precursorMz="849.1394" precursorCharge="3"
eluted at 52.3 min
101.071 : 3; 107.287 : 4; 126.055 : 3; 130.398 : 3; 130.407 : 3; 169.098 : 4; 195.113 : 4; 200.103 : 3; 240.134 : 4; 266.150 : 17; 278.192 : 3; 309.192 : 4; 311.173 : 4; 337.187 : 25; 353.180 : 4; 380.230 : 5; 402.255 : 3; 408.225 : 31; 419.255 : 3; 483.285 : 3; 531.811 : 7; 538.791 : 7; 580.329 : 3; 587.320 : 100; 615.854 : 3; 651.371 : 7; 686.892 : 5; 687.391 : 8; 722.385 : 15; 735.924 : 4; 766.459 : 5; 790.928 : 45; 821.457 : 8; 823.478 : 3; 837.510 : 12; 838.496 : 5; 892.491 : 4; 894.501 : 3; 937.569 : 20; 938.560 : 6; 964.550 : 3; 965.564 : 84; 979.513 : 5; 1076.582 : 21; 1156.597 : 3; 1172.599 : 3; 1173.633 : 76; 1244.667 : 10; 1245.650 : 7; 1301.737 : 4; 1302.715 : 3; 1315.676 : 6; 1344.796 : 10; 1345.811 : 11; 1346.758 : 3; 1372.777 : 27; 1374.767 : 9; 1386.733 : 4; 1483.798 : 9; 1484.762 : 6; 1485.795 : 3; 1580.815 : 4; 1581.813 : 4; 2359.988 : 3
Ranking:
1) AAPR(+6)PAPVAQPPAAAPPSAVGSSAAAPR(+6)	99%
Formula: C99[13C]12H181N35O33
Monoisotopic mass: 2544.3964 Da
Error: +0.0 ppm
Explained intensity: 83%
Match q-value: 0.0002
Assignments:
101.071: imm. Q
169.098: internal-AP
195.113: internal-PP
200.103: internal-AQ
240.134: b3
266.150: internal-PAP
278.192: y2
311.173: internal-PAAA
337.187: internal-PPAA
353.180: y8-NH3^2+
402.255: b4
408.225: internal-PPAAA
419.255: b9^2+
483.285: b10^2+
531.811: b11^2+
538.791: y12^2+
580.329: b12^2+
587.320: y13^2+
615.854: b13^2+
651.371: b14^2+
686.892: b15^2+
722.385: y8
766.459: b8
790.928: y18^2+
821.457: y9
837.510: b9
892.491: y10
937.569: a10
965.564: b10
979.513: y11
1076.582: y12
1156.597: y13-NH3
1173.633: y13
1244.667: y14
1301.737: b14
1372.777: b15
1386.733: y16
1483.798: y17

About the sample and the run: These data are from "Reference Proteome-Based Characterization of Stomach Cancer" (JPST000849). The material is from Homo sapiens. The digest was prepared with trypsin. Peptides were fragmented with HCD and the spectra were recorded on Q Exactive.